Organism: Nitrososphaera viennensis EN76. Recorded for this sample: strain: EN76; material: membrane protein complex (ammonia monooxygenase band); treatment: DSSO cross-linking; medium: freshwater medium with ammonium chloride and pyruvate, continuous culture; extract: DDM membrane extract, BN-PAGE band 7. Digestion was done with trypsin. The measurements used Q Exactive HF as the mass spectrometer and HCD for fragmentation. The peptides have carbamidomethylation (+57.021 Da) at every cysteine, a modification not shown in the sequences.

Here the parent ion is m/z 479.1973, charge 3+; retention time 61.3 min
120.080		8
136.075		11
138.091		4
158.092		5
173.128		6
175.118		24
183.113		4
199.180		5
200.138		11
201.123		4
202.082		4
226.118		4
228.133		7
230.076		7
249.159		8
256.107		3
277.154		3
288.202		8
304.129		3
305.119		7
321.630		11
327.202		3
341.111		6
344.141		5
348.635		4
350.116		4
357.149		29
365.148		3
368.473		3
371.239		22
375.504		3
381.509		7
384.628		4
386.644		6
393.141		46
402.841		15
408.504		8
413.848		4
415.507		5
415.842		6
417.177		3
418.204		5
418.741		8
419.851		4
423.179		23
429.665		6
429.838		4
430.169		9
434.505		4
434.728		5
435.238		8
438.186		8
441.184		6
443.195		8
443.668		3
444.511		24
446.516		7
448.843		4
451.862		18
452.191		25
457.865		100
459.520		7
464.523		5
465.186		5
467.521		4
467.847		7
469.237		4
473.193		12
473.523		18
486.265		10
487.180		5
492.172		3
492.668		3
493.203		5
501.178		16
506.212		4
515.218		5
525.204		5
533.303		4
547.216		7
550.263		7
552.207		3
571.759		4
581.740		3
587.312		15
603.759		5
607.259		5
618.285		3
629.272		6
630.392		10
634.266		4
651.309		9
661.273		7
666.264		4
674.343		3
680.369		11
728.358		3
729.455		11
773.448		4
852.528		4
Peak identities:
m/z 175.118: y1
m/z 288.202: y2
m/z 435.238: y3
m/z 550.263: y4
m/z 651.309: y5
m/z 547.216: y9²⁺
m/z 365.148: y9³⁺
m/z 603.759: y10²⁺
m/z 402.841: y10³⁺
m/z 661.273: y11²⁺
m/z 441.184: y11³⁺
m/z 230.076: b2
m/z 158.092: y1-NH3
m/z 371.239: y3-CH4SO
m/z 486.265: y4-CH4SO
m/z 587.312: y5-CH4SO
m/z 515.218: y9-CH4SO²⁺
m/z 571.759: y10-CH4SO²⁺
m/z 629.272: y11-CH4SO²⁺
m/z 202.082: a2
m/z 457.865: prec-CH4SO³⁺
m/z 473.193: prec-H2O³⁺
m/z 473.523: prec-NH3³⁺
m/z 120.080: immonium F
Best match: NDIAFADTDM[+15.9949]LR with a calcium ion in place of two protons (+37.947 Da) (unlocalised) (prob. 75%)
Observed mass: 1434.570 Da